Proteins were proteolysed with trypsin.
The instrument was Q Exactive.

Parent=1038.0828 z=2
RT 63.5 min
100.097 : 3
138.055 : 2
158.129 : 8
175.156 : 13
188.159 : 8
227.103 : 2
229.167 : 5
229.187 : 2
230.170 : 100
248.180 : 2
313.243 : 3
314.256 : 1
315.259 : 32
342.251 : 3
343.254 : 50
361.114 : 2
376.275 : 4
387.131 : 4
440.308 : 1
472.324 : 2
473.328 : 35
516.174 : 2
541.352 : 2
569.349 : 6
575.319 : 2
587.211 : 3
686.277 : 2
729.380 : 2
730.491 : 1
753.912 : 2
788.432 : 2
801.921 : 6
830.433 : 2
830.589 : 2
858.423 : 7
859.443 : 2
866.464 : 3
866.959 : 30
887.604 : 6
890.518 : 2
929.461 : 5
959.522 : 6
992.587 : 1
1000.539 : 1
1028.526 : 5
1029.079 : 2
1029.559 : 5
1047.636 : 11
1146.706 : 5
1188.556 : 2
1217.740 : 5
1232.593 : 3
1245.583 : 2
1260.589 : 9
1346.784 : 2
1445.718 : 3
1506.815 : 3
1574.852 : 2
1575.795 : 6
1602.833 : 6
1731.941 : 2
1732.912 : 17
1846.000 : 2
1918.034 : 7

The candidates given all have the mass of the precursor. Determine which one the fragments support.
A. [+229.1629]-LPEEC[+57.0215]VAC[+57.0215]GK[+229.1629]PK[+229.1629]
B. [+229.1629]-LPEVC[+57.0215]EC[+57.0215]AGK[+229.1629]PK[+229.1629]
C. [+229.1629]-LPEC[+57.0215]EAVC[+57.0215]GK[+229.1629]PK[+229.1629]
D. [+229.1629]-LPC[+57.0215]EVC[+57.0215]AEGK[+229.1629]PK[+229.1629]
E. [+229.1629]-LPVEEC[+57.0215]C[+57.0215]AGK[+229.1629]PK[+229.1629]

C

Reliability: 99%
Peak identities:
m/z 230.170: cleaved tag
m/z 343.254: b1
m/z 473.328: y2
m/z 315.259: a1
m/z 866.959: y11^2
m/z 1732.912: y11
m/z 1047.636: y5
m/z 858.423: b5
m/z 887.604: y4
m/z 569.349: b3
m/z 1602.833: b10
m/z 801.921: b10^2
m/z 929.461: b6
m/z 1217.740: y7
m/z 1146.706: y6
m/z 1028.526: b7
m/z 376.275: y1
m/z 387.131: internal-PEC[+57.0215]
m/z 587.211: internal-PEC[+57.0215]EA
m/z 1506.815: y9
m/z 830.589: y3
m/z 516.174: internal-PEC[+57.0215]E
m/z 1029.079: p-H2O^2
m/z 753.912: y9^2
m/z 227.103: internal-PE
m/z 729.380: b4
m/z 686.277: internal-PEC[+57.0215]EAV
m/z 1188.556: b8
m/z 1346.784: y8
m/z 1245.583: b9
m/z 361.114: internal-C[+57.0215]EA
m/z 541.352: a3
m/z 575.319: internal-C[+57.0215]GK[+229.1629]
m/z 440.308: b2
m/z 1000.539: a7